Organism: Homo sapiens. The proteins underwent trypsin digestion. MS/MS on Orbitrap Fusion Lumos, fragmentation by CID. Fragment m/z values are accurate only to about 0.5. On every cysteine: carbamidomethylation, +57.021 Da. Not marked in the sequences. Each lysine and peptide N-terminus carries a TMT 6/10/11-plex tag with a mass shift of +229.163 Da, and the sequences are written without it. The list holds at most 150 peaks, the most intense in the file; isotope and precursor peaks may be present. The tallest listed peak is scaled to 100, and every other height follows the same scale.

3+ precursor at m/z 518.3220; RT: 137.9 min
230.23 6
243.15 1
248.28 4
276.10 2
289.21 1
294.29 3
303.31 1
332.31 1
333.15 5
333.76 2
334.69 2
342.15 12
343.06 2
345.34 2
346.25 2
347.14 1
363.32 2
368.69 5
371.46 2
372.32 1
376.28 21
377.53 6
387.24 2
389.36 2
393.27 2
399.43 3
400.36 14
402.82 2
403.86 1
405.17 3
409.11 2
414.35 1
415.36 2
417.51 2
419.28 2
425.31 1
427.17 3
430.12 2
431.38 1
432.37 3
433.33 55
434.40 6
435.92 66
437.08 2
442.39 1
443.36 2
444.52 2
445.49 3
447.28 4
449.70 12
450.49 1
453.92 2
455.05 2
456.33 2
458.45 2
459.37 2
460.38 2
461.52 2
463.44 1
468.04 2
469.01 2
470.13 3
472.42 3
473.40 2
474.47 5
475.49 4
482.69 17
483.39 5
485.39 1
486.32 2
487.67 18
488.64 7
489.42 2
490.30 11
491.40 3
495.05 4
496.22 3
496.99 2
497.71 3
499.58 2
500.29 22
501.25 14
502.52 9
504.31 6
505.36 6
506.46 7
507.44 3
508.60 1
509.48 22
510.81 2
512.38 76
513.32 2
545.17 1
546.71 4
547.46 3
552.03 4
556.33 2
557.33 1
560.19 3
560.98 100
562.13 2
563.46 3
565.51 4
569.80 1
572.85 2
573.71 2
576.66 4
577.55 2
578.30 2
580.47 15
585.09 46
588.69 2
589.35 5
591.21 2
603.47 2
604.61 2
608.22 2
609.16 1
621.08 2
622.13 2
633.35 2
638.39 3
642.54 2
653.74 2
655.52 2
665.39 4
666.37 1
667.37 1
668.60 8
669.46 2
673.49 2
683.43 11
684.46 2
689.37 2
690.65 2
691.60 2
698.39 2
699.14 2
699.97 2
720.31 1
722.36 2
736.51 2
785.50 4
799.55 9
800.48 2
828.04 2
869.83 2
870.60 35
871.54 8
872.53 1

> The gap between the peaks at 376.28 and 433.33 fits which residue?
Subtraction gives 57.05, which matches the residue mass of glycine (G) (57.02).

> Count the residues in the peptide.
It contains 10 residues.

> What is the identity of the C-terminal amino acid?
That is lysine (K).

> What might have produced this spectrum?
1. IVLLMAYSGK, probability 0.99

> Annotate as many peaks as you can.
376.28 is y1, 433.33 is y2, 683.43 is y4, 342.15 is y4 2+, 668.60 is b4, 799.55 is b5, 400.36 is b5 2+, 870.60 is b6, 435.92 is b6 2+, 560.98 is b8 2+, 580.47 is b9-H2O 2+, 512.38 is precursor-H2O 3+, 434.40 is y2 M+1, 669.46 is b4 M+1, 684.46 is y4 M+1, 800.48 is b5 M+1, 871.54 is b6 M+1